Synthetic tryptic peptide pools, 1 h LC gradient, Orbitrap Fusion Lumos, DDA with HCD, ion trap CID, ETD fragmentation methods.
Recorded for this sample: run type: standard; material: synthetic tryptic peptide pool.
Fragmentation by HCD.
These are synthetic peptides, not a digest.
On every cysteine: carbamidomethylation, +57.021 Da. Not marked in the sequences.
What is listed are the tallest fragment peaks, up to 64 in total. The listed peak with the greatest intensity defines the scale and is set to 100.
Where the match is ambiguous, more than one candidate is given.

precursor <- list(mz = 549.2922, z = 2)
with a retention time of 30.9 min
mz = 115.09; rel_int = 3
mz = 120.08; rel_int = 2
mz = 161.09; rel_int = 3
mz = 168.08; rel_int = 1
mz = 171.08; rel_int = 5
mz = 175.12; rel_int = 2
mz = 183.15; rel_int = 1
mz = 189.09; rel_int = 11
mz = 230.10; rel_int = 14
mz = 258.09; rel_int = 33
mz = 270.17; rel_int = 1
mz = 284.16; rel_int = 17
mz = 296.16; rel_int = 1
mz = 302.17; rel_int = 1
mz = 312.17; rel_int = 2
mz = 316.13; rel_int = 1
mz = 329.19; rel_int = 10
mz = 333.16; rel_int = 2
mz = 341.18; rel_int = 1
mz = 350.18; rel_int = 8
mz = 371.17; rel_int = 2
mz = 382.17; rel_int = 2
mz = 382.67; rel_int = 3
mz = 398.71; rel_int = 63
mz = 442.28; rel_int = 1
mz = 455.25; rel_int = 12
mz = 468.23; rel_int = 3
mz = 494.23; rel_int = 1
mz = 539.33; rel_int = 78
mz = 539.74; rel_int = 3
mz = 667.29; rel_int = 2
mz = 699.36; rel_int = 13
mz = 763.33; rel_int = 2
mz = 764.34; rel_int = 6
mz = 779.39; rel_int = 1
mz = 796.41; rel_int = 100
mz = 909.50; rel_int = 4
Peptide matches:
- TSLPCPLPGR (confidence 99%)
Calculated mass: 1096.5699 Da
Error: -0.1 ppm
Share of listed intensity explained: 93%
Measured neutral mass: 1096.570 Da
Identified fragments: 175.12: y1 +R | 329.19: y3 +PG | 442.28: y4 +L | 539.33: y5 +P | 270.17: y5 2+ | 699.36: y6 +C | 350.18: y6 2+ | 796.41: y7 +P | 398.71: y7 2+ | 909.50: y8 +L | 455.25: y8 2+ | 189.09: b2 +TS | 302.17: b3 +L | 312.17: y3-NH3 | 779.39: y7-NH3 | 171.08: b2-H2O | 284.16: b3-H2O | 161.09: a2 | 230.10: PC-CO internal | 258.09: PC internal | 371.17: LPC internal | 468.23: LPCP internal